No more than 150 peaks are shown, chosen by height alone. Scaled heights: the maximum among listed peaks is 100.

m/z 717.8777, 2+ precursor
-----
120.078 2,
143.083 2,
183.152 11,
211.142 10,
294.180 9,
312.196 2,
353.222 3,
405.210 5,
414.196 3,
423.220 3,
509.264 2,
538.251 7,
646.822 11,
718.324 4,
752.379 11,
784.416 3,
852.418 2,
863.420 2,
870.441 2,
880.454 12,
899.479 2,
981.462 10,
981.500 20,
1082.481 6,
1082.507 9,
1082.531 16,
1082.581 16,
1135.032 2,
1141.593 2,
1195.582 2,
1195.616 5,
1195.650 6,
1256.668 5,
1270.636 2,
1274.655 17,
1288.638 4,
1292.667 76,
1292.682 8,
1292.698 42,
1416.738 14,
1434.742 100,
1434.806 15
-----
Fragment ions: 1434.742 prec | 1292.667 y11 | 981.500 y8 | 1274.655 y11-H2O | 1082.531 y9 | 880.454 y7 | 752.379 y6 | 211.142 internal PL | 294.180 y2 | 538.251 y4 | 405.210 y3-H2O | 1195.616 y10 | 1288.638 b12 | 353.222 b4 | 423.220 y3 | 784.416 b8 | 120.078 imm(F) | 143.083 b2 | 863.420 y7-NH3 | 1270.636 b12-H2O
Putative IDs:
#1 AAPLTTQTIDEFK: 99%
Modified residues: none
Formula: C64H103N15O22
Theoretical neutral mass: 1433.7402 Da
Precursor mass error: +0.4 ppm
Intensity explained: 64%
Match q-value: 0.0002
Source protein: Probable endonuclease 4 (nfo, P0A6C2)
Residues whose order the peaks leave open: none

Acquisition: Digest: trypsin. Measurements were performed with TripleTOF 5600 as the instrument.